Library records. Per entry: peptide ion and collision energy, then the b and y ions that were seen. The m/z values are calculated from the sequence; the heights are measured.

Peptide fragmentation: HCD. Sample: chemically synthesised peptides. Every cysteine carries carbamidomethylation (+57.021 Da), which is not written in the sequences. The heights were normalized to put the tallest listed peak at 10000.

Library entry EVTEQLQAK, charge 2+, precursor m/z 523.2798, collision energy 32
(147.113,2000) (y1)
(218.150,4199) (y2)
(229.118,3000) (b2)
(294.179,200) (y5++)
(330.166,300) (b3)
(346.208,3501) (y3)
(358.701,200) (y6++)
(409.224,1899) (y7++)
(458.759,100) (y8++)
(459.293,5400) (y4)
(587.351,6699) (y5)
(700.351,200) (b6)
(716.394,4199) (y6)
(817.441,10000) (y7)
(916.510,200) (y8)

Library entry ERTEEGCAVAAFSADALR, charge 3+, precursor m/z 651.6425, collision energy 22
(175.119,400) (y1)
(288.203,500) (y2)
(390.206,1899) (y7++)
(461.243,700) (y9++)
(467.190,3999) (b8++)
(474.267,1700) (y4)
(516.724,5801) (b9++)
(545.304,4600) (y5)
(552.243,7998) (b10++)
(587.761,5200) (b11++)
(632.336,8398) (y6)
(661.296,2200) (b12++)
(704.812,1899) (b13++)
(779.405,10000) (y7)
(850.442,7900) (y8)
(862.336,600) (b7)
(921.479,9600) (y9)
(933.373,6899) (b8)
(1020.547,600) (y10)
(1032.442,3201) (b9)
(1091.584,600) (y11)
(1103.479,900) (b10)
(1174.516,2300) (b11)

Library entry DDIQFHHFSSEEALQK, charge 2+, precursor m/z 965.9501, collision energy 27
(275.171,3601) (y2)
(388.255,2000) (y3)
(459.293,2500) (y4)
(472.204,2600) (b4)
(730.352,1801) (y12++)
(736.807,2300) (b12++)
(756.331,4299) (b6)
(772.326,8999) (b13++)
(794.381,2900) (y13++)
(828.868,3101) (b14++)
(850.923,10000) (y14++)
(891.442,2300) (y8)
(892.897,6299) (b15++)
(893.390,7100) (b7)
(908.437,3301) (y15++)
(1038.510,5200) (y9)
(1175.569,6401) (y10)
(1312.628,3000) (y11)
(1472.608,2800) (b12)
(1543.645,2300) (b13)
(1656.729,5400) (b14)

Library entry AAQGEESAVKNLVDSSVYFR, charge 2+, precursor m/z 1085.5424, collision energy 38
(136.074,500) (Imm-Y)
(143.081,1100) (b2)
(175.119,2700) (y1)
(271.140,1400) (b3)
(322.187,1100) (y2)
(328.162,900) (b4)
(457.204,700) (b5)
(485.251,1200) (y3)
(486.243,200) (b10++)
(584.319,700) (y4)
(586.247,400) (b6)
(664.354,300) (y11++)
(671.351,800) (y5)
(673.279,500) (b7)
(744.316,300) (b8)
(758.383,10000) (y6)
(843.421,300) (b17++)
(873.410,3000) (y7)
(972.479,2600) (y8)
(1085.563,3601) (y9)
(1199.605,4500) (y10)
(1327.700,5200) (y11)
(1426.769,2000) (y12)
(1497.806,1200) (y13)
(1584.838,1400) (y14)
(1713.881,600) (y15)
(1899.945,400) (y17)

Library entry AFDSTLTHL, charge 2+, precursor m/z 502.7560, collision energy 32
(132.102,700) (y1)
(219.113,3799) (b2)
(269.161,8301) (y2)
(334.140,1300) (b3)
(370.208,4299) (y3)
(483.293,1500) (y4)
(584.340,1600) (y5)
(671.372,3701) (y6)
(786.399,10000) (y7)
(933.468,700) (y8)

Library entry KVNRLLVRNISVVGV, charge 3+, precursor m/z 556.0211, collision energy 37
(118.086,5527) (y1)
(175.108,10000) (y2)
(274.176,941) (y3)
(490.330,353) (b8++)
(498.315,471) (b4)
(528.332,118) (y10++)
(547.351,823) (b9++)
(603.893,823) (b10++)
(611.399,118) (b5)
(647.409,6821) (b11++)
(696.944,8823) (b12++)
(719.946,235) (y13++)
(724.483,1177) (b6)
(746.478,2118) (b13++)
(769.480,235) (y14++)
(774.988,2000) (b14++)
(823.551,118) (b7)

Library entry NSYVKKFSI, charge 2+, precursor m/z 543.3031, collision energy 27
(132.102,1700) (y1)
(202.082,7100) (b2)
(219.134,5801) (y2)
(361.234,500) (y6++)
(365.146,6099) (b3)
(366.202,700) (y3)
(434.240,1000) (b7++)
(442.766,9199) (y7++)
(464.214,1600) (b4)
(477.756,3601) (b8++)
(486.282,10000) (y8++)
(494.297,3601) (y4)
(622.392,7700) (y5)
(720.404,1801) (b6)
(721.461,9702) (y6)
(867.472,2900) (b7)
(884.524,7100) (y7)
(954.504,1000) (b8)
(971.556,1200) (y8)

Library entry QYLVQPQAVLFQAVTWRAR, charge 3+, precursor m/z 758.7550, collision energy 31
(175.119,400) (y1)
(292.129,1500) (b2)
(405.213,1600) (b3)
(504.282,300) (b4)
(567.812,200) (y9++)
(624.354,500) (y10++)
(673.888,300) (y11++)
(709.407,400) (y12++)
(773.436,400) (y13++)
(821.962,10000) (y14++)
(885.992,3701) (y15++)
(935.526,2800) (y16++)
(992.068,2900) (y17++)
(1073.600,300) (y18++)

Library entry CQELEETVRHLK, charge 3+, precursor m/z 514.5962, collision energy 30
(147.113,2400) (y1)
(260.197,1300) (y2)
(289.096,2600) (b2)
(326.716,100) (y5++)
(377.240,1100) (y6++)
(397.256,500) (y3)
(418.139,1600) (b3)
(441.761,1801) (y7++)
(506.283,3799) (y8++)
(553.357,800) (y4)
(562.825,4500) (y9++)
(573.266,200) (b9++)
(627.346,10000) (y10++)
(641.796,900) (b10++)
(652.425,500) (y5)
(691.375,1700) (y11++)
(698.338,800) (b11++)
(753.473,1500) (y6)
(882.516,1000) (y7)
(1011.558,900) (y8)

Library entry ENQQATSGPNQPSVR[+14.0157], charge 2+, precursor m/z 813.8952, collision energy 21
(189.135,1700) (y1)
(288.203,200) (y2)
(372.151,1000) (b3)
(375.235,200) (y3)
(472.288,10000) (y4)
(500.210,1801) (b4)
(571.247,2700) (b5)
(600.346,1200) (y5)
(628.323,900) (y12++)
(672.295,1899) (b6)
(692.352,2800) (y13++)
(749.374,400) (y14++)
(759.327,1600) (b7)
(811.442,4800) (y7)
(816.348,1300) (b8)
(868.464,8599) (y8)
(955.496,6602) (y9)
(1027.444,500) (b10)
(1056.543,7598) (y10)
(1127.580,3999) (y11)
(1155.503,3999) (b11)
(1255.639,1500) (y12)
(1438.656,700) (b14)